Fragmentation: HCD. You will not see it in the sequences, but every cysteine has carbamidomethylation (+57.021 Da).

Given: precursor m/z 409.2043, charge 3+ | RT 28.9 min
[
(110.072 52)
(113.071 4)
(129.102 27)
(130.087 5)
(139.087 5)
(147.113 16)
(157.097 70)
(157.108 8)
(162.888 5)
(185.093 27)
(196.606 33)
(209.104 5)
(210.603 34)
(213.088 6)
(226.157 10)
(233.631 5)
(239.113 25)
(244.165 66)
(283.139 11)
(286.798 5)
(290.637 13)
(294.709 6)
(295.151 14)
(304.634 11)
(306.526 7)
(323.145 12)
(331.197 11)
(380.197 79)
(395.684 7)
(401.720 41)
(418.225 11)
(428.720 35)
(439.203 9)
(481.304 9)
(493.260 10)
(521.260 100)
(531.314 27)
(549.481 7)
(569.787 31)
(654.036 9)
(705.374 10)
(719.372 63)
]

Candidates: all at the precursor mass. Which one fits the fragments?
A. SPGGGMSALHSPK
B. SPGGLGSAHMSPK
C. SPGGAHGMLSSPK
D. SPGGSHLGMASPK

C, SPGGAHGMLSSPK. Matching the b and y ions to the spectrum gives 6 for A, 6 for B, 10 for C and 6 for D.

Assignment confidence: very high
Peak assignments:
110.072	H immonium
129.102	y1-H2O
130.087	y1-NH3
147.113	y1
157.097	a2
185.093	b2
209.104	internal AH
226.157	y2-H2O
244.165	y2
283.139	internal PGGA
323.145	internal GGAH
331.197	y3
380.197	y12³⁺
395.684	b9-H2O²⁺
418.225	y4
428.720	y8²⁺
439.203	b10-H2O²⁺
521.260	y11²⁺
531.314	y5
569.787	y12²⁺
719.372	y7